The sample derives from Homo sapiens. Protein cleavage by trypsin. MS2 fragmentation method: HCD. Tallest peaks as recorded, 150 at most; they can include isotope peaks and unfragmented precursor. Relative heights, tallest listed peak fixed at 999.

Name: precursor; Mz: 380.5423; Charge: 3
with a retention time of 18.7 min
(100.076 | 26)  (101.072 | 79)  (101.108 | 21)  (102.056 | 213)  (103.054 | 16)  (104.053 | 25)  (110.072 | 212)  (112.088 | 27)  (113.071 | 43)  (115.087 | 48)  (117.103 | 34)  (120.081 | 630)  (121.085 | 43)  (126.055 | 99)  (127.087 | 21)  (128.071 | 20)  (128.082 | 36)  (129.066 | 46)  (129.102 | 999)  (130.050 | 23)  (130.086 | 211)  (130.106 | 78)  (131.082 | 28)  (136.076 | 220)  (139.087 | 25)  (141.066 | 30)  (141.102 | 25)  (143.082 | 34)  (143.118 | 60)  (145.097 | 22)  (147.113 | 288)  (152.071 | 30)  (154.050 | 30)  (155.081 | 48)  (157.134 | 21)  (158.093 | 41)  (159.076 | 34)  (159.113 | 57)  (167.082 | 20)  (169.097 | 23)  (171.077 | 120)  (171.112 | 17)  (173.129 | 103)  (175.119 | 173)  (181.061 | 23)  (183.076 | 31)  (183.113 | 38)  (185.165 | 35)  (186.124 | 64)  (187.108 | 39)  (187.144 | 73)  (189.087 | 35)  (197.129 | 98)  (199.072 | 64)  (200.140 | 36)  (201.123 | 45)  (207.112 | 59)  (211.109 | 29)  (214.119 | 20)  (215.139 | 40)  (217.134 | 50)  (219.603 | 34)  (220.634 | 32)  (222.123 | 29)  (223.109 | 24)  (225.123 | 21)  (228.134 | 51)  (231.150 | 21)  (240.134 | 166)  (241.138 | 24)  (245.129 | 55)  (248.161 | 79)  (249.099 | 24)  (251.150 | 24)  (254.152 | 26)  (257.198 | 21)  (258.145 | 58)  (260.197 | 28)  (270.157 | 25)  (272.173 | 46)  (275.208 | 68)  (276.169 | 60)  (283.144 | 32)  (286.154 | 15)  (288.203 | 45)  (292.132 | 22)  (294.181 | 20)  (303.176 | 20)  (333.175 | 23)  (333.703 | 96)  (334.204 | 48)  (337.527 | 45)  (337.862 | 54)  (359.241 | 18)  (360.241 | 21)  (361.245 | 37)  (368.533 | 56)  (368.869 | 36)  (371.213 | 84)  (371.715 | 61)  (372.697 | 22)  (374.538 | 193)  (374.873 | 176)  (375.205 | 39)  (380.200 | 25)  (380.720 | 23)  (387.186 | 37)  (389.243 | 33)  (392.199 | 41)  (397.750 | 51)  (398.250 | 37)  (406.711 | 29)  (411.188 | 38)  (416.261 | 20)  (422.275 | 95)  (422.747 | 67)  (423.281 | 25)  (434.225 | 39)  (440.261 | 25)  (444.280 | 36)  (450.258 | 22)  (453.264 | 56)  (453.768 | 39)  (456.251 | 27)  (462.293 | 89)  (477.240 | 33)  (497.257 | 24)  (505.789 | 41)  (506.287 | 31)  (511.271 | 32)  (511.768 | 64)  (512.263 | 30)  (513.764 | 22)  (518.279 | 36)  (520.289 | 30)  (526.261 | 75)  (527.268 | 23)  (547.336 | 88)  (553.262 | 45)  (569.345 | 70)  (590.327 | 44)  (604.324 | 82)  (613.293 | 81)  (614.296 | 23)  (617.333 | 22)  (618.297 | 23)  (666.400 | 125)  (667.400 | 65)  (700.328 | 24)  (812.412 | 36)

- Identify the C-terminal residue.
  Lysine [K].

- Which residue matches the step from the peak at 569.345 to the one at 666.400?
  The separation is 97.055, consistent with proline (P) at residue mass 97.053.

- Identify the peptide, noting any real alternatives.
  {"ESEKPFFKK": 0.99}

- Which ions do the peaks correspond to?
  [(147.113, "y1"), (275.208, "y2"), (422.275, "y3"), (569.345, "y4"), (666.400, "y5"), (333.703, "y5^2"), (397.750, "y6^2"), (505.789, "y8^2"), (337.527, "y8^3"), (497.257, "b8^2"), (129.102, "y1-H2O"), (130.086, "y1-NH3"), (257.198, "y2-H2O"), (453.264, "y7-H2O^2"), (199.072, "b2-H2O"), (553.262, "b5-H2O"), (700.328, "b6-H2O"), (102.056, "a1"), (189.087, "a2"), (374.538, "precursor-H2O^3"), (392.199, "int. PFF"), (520.289, "int. KPFF"), (101.108, "imm. K"), (120.081, "imm. F"), (121.085, "imm. F+i"), (130.106, "y1-H2O+i"), (334.204, "y5^2+i"), (337.862, "y8^3+i"), (374.873, "precursor-H2O^3+i"), (375.205, "precursor-H2O^3+2i"), (398.250, "y6^2+i"), (423.281, "y3+i"), (453.768, "y7-H2O^2+i"), (506.287, "y8^2+i"), (667.400, "y5+i")]